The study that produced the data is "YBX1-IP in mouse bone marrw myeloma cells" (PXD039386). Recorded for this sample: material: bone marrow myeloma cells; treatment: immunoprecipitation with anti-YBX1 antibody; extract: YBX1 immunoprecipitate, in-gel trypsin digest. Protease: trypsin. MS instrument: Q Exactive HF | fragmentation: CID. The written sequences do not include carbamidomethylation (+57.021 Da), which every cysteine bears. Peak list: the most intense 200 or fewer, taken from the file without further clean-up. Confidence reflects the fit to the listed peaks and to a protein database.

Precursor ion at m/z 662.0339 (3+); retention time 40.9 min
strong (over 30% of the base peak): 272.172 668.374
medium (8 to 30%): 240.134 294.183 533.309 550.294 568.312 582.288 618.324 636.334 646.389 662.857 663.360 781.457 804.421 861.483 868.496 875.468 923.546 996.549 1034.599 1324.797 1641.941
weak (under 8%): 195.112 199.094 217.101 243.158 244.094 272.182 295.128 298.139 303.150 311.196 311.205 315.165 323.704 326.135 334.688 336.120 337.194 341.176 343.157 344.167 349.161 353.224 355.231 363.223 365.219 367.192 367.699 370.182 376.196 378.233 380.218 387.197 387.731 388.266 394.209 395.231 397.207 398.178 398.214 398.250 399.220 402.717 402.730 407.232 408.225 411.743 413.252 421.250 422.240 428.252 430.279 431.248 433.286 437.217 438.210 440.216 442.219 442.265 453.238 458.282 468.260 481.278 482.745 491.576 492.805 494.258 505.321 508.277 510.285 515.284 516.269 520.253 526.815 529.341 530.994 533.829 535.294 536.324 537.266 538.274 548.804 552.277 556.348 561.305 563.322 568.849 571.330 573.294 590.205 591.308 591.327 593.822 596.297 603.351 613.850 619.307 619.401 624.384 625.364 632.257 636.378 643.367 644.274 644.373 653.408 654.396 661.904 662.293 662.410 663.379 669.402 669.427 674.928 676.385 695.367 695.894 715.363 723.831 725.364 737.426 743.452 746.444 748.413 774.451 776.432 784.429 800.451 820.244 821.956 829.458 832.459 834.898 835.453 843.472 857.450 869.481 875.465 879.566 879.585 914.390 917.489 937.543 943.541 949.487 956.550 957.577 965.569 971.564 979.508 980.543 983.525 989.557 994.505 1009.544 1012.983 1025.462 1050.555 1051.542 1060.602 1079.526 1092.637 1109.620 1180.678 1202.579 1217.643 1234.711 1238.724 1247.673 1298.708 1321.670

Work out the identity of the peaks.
{"195.112": "internal-PP", "240.134": "internal-PAA", "244.094": "b2", "272.172": "y2", "294.183": "internal-VPP", "315.165": "a3", "326.135": "b3-NH3", "334.688": "y6(2+)", "343.157": "b3", "365.219": "internal-PVPA", "387.197": "y3", "397.207": "internal-PALD", "398.214": "internal-PALD 13C", "440.216": "b4", "442.265": "internal-LQSL", "481.278": "internal-PAALQ", "494.258": "internal-PALDP", "533.309": "internal-PPVPAA", "537.266": "b5", "568.312": "internal-PAALQS", "571.330": "y5", "618.324": "b6-H2O", "619.307": "b6-NH3", "636.334": "b6", "668.374": "y6", "776.432": "a8", "781.457": "y7", "804.421": "b8", "857.450": "b9-H2O", "868.496": "y8", "875.465": "b9", "979.508": "y9-NH3", "996.549": "y9", "1109.620": "y10", "1180.678": "y11", "1298.708": "b13-H2O", "1641.941": "y16"}

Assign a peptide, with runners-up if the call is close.
QDVPPVPAALQSLPALDPR
ID confidence: 99%
Lower-ranked matches: none

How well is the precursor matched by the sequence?
Computed m/z 662.0336, giving +0.5 ppm error.

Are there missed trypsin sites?
No site was missed.

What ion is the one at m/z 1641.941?
For m/z 1641.941, the assignment is y16: the last 16 residues (PPVPAALQSLPALDPR), charge 1+.

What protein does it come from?
Zinc finger CCCH domain-containing protein 4 (Zc3h4, Q6ZPZ3), residues 999 to 1017.